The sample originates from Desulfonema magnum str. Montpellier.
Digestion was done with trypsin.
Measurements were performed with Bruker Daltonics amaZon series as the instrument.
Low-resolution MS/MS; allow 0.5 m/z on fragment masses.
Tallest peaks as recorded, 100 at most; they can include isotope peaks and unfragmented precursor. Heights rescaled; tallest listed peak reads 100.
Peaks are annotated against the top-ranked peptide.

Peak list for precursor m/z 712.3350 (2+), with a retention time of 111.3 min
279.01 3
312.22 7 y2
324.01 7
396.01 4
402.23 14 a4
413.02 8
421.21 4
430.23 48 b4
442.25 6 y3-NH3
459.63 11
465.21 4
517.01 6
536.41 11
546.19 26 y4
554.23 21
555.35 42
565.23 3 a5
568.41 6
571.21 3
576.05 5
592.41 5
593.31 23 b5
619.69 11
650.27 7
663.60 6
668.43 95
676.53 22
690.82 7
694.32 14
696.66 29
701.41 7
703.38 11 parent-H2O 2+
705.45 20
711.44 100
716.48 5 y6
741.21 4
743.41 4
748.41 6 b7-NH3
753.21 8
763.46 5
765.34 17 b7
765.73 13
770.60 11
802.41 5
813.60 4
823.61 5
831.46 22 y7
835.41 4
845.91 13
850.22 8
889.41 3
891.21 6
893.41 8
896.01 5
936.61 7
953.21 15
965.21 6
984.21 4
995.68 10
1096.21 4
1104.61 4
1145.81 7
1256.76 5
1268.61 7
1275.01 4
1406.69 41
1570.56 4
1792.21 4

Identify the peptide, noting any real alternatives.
{"[Gln->pyro-Glu]-QGNFYDGLSFHR": "99%"}

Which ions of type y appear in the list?
y2, y4, y6 and y7.

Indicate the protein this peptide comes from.
Peptidyl-prolyl cis-trans isomerase (dnm_077980, A0A975GS71), residues 55 to 66.